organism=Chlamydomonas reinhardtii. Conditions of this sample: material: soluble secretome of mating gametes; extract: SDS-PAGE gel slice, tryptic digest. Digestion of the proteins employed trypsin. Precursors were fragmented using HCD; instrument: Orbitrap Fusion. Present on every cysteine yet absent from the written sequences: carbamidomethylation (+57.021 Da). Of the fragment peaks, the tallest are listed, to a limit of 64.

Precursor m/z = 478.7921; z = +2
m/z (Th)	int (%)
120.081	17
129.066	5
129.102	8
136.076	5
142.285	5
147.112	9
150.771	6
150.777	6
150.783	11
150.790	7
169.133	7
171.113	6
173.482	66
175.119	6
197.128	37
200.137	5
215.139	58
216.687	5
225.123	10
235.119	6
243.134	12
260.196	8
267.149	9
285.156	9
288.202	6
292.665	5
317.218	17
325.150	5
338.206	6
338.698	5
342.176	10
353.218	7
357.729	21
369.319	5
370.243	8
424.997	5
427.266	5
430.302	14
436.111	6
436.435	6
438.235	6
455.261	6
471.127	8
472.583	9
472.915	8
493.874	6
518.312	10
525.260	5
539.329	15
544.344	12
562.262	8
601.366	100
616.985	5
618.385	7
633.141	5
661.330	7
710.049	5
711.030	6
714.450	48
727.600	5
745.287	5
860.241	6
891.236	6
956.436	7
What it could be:
#1 ELLGNIGLK	99%
Calculated monoisotopic mass: 955.5702 Da
Mass error: -0.6 ppm
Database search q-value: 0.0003
Source protein: Maf-like protein (CHLRE_05g243451v5, A0A2K3DSC0)
Location: 25-33
Protein's organism: Chlamydomonas reinhardtii
Peak annotations: 601.366 -> y6; 215.139 -> a2; 714.450 -> y7; 357.729 -> y7 2+; 317.218 -> y3; 430.302 -> y4; 544.344 -> y5; 243.134 -> b2; 225.123 -> b2-H2O; 342.176 -> internal-GNIG; 285.156 -> internal-LGN; 147.112 -> y1; 260.196 -> y2; 129.102 -> y1-H2O; 171.113 -> internal-LG; 338.206 -> b3-H2O